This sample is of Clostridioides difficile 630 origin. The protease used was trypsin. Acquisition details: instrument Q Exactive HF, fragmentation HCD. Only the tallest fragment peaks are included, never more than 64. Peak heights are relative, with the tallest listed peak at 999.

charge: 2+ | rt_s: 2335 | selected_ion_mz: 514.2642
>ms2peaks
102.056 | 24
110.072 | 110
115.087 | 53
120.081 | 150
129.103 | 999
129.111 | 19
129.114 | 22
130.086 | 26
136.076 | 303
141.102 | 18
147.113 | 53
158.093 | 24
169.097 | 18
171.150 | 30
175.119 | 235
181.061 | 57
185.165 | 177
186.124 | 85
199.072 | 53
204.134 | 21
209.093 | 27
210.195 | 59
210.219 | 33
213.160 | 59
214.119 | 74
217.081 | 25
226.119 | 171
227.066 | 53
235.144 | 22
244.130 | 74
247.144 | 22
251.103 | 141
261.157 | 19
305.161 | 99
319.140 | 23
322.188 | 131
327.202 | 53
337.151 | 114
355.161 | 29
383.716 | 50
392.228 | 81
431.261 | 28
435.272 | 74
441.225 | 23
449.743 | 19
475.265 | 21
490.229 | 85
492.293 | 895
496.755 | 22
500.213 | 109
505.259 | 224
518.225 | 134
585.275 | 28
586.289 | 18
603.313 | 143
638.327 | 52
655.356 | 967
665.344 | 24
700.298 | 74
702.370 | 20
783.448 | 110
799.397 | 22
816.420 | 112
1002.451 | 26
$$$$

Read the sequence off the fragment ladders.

Given a precursor m/z of 514.2642 and a charge of 2+, the neutral mass equals 1026.514 Da.

y-ion series, C-terminus onward, starting at 19.018 (water plus a proton):
y1 175.119: +156.101 = R
y2 322.188: +147.069 = F
y3 435.272: +113.084 = L/I
y4 492.293: +57.021 = G
y5 655.356: +163.063 = Y
y6 783.448: +128.092 = K
Gap from the last y ion to MH+: 244.07 = a gap that may be D + E, or M(+15.99) + P (this step gives no order)

Combined: <244.07>KYGLFR. These steps give only the mass of each gap. L stands for leucine or isoleucine, which have the same mass.

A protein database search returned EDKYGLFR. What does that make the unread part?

244.07 Da is ED, whose residues add up to 244.070.
Peptide mass: 1026.513 Da (calculated).

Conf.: 99%
Marked peaks:
mz,ion
175.119,y1
322.188,y2
435.272,y3
492.293,y4
655.356,y5
783.448,y6
392.228,y6^2+
449.743,y7^2+
158.093,y1-17
305.161,y2-17
475.265,y4-17
638.327,y5-17
383.716,y6-17^2+
441.225,y7-17^2+
227.066,b2-18
355.161,b3-18
518.225,b4-18
102.056,a1
217.081,a2
505.259,parent-18^2+
244.130,int(DK)
120.081,F immonium
129.114,R immonium
136.076,Y immonium